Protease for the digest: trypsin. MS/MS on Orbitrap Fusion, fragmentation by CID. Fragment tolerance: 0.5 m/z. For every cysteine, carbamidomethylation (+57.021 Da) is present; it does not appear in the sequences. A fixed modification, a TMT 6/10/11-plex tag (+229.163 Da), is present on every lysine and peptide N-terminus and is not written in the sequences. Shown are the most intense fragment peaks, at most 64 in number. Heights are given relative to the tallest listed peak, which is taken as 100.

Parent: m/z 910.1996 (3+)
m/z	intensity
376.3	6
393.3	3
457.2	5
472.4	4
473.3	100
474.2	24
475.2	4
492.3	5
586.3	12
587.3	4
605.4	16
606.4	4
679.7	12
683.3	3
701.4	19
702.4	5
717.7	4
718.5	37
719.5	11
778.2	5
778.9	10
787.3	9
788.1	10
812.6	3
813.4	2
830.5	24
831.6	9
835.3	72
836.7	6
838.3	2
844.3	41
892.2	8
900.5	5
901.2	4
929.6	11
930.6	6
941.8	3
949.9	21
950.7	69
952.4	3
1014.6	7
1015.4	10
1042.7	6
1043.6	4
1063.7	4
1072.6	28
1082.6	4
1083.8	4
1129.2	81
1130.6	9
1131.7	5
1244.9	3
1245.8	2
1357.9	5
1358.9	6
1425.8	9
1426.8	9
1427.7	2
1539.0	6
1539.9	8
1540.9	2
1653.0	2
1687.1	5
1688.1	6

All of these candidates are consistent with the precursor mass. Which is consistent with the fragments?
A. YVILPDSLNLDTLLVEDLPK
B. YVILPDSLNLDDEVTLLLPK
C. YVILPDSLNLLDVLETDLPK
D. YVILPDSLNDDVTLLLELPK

Which one? A, YVILPDSLNLDTLLVEDLPK.

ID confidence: high
Ion assignments: 376.3 is y1; 393.3 is b1; 473.3 is y2; 492.3 is b2; 586.3 is y3; 605.4 is b3; 606.4 is b3 iso1; 679.7 is b10++; 701.4 is y4; 702.4 is y4 iso1; 718.5 is b4; 719.5 is b4 iso1; 778.9 is b12-H2O++ or b12-NH3++; 787.3 is b12++; 830.5 is y5; 831.6 is y5 iso1; 835.3 is b13-H2O++; 844.3 is b13++; 929.6 is y6; 949.9 is b15++; 1014.6 is b16++; 1042.7 is y7; 1043.6 is y7 iso1; 1072.6 is b17++; 1130.6 is b8; 1131.7 is b8 iso1; 1357.9 is b10; 1687.1 is b13; 1688.1 is b13 iso1